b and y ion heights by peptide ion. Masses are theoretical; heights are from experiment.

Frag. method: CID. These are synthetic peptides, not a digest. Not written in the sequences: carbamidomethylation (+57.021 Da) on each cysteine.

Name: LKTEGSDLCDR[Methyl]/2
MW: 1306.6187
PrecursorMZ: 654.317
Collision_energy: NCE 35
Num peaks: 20
189.135 10 y1
242.186 150 b2
343.234 40 b3
464.192 60 y3
472.277 70 b4
529.298 20 b5
533.727 30 y9++
560.253 10 b10++
577.276 180 y4
597.775 170 y10++
616.330 30 b6
692.303 70 y5
731.357 120 b7
779.335 90 y6
836.357 450 y7
844.441 30 b8
965.399 260 y8
1004.472 20 b9
1066.447 999 y9
1119.499 110 b10

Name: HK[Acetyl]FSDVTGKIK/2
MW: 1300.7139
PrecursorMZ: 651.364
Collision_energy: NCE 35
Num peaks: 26
260.197 140 y2
308.172 649 b2
323.218 10 y6++
378.687 60 b6++
388.292 10 y3
424.248 20 y8++
429.211 50 b7++
445.313 70 y4
455.240 60 b3
497.782 30 y9++
521.769 70 b9++
542.272 60 b4
546.361 110 y5
578.311 679 b10++
582.835 579 y10++
645.429 270 y6
657.299 80 b5
756.367 150 b6
760.456 100 y7
847.488 260 y8
857.415 170 b7
914.437 180 b8
994.557 999 y9
1042.532 260 b9
1155.616 50 b10
1164.662 90 y10

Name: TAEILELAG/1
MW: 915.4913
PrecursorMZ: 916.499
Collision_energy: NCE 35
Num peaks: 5
528.303 30 b5
615.371 10 y6
657.345 100 b6
770.429 380 b7
841.467 999 b8